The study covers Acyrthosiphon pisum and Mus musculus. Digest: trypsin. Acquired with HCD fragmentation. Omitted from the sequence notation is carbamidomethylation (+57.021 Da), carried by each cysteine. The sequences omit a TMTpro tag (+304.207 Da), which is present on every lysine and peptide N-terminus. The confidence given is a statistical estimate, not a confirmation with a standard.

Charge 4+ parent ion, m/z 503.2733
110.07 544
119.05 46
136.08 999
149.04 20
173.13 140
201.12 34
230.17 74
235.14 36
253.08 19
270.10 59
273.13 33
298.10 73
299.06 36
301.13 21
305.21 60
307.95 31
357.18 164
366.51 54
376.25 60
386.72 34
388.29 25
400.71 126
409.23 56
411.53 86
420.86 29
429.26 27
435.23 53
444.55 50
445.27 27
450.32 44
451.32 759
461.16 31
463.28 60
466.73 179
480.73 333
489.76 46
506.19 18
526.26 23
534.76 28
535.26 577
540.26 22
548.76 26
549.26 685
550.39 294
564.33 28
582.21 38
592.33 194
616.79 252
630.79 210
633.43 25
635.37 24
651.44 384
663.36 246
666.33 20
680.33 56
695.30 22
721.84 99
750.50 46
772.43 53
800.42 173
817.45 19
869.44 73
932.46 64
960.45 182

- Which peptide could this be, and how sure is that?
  {"ASEAHCHYVTVK": "99%"}

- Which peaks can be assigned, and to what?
  H immonium: 110.07
Y immonium: 136.08
int. VT-CO: 173.13
int. VT: 201.12
int. HC-CO: 270.10
int. HY-CO: 273.13
int. HC: 298.10
int. HY: 301.13
tag ion: 305.21
b7+++: 366.51
b1: 376.25
b5++: 400.71
b8+++: 420.86
b2-H2O: 445.27
y1: 451.32
int. CHY: 461.16
b2: 463.28
b6++: 480.73
int. AHCH: 506.19
b7-H2O++: 540.26
b7++: 549.26
y2: 550.39
a3: 564.33
b3: 592.33
b8++: 630.79
y3-H2O: 633.43
a4: 635.37
y3: 651.44
b4: 663.36
b9++: 680.33
b10-H2O++: 721.84
y4: 750.50
a5: 772.43
b5: 800.42
a6: 932.46
b6: 960.45

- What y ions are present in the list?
  y1, y2, y3 and y4.

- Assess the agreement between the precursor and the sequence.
  Calculated m/z: 503.2735; error: -0.4 ppm.